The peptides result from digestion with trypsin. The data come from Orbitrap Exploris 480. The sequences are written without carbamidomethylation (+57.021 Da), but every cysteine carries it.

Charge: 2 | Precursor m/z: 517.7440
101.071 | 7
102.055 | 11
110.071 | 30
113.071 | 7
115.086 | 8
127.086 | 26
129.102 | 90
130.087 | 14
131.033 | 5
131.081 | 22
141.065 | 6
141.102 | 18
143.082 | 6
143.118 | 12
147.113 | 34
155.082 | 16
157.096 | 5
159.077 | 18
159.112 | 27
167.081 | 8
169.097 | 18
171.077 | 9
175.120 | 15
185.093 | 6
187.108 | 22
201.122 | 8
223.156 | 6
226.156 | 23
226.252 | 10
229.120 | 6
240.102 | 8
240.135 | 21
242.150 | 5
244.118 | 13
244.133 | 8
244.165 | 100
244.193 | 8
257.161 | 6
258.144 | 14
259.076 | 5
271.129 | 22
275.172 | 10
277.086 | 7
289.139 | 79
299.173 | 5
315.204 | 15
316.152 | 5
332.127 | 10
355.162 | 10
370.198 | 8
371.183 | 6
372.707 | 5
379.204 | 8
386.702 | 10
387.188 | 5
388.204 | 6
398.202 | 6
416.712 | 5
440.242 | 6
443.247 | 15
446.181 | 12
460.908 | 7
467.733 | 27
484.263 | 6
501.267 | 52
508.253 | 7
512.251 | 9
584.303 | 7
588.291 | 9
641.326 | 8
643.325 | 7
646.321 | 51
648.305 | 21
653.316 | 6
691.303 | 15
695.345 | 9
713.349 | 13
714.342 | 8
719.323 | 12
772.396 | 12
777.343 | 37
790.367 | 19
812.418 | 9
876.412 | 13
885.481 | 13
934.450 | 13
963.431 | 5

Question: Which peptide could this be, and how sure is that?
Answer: ASVEM(+15.99)PEQK
Estimated confidence: 99%

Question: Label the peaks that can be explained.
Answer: y1-H2O (129.10); y4 (501.27); y6 (777.34); y1 (147.11); a2 (131.08); y5 (648.31); b3-H2O (240.14); b2 (159.08); b3 (258.14); y1-NH3 (130.09); y6-CH4SO (713.35); y7 (876.41); imm E (102.06); internal PEQ (355.16); y2 (275.17); y7-CH4SO (812.42); y5-CH4SO (584.30); imm Q (101.07); b2-H2O (141.07); y2-H2O (257.16); b4 (387.19); y8 (963.43); internal SVE (316.15)

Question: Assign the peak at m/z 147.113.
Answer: The peak at m/z 147.113 belongs to y1, i.e. the last residue (K), charge 1+.